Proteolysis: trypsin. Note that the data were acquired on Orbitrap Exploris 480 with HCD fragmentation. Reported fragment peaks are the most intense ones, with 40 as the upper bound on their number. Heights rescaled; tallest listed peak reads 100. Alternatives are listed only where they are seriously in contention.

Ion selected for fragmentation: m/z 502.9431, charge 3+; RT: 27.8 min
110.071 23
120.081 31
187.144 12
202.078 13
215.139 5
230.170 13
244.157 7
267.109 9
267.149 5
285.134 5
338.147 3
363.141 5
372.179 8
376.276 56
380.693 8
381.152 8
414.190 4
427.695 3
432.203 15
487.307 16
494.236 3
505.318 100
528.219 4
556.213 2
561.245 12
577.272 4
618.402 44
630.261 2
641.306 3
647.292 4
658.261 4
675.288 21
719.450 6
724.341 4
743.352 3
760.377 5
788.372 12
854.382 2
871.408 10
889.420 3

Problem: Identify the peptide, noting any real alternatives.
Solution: FFHENLTIEK[TMT6plex]
Chance of being right: 99%
Not ruled out: -

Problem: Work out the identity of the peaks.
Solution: 110.071 (imm. H) | 120.081 (imm. F) | 187.144 (int(LT-CO)) | 215.139 (int(LT)) | 230.170 (whole tag) | 244.157 (y2-H2O^2) | 267.109 (int(HE)) | 267.149 (a2) | 285.134 (int(FH)) | 338.147 (b5^2) | 363.141 (int(HEN-H2O)) | 376.276 (y1) | 381.152 (int(HEN)) | 414.190 (b3-H2O) | 432.203 (b3) | 487.307 (y2-H2O) | 494.236 (int(HENL)) | 505.318 (y2) | 528.219 (int(FHEN)) | 561.245 (b4) | 618.402 (y3) | 647.292 (a5) | 658.261 (b5-NH3) | 675.288 (b5) | 719.450 (y4) | 760.377 (a6) | 788.372 (b6) | 871.408 (b7-H2O) | 889.420 (b7)

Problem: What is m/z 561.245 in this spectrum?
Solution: You are looking at b4 at m/z 561.245, which corresponds to the first 4 residues (FFHE), charge 1+.

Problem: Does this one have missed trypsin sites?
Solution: There are none.

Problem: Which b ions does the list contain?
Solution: b3, b4, b5, b6 and b7.

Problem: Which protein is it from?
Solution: NAD(P)H-dependent oxidoreductase subunit E (EU348_14195, A0A411DPP5, Chryseobacterium indologenes), residues 144 to 153 (not unique: other genes encoding it, 3).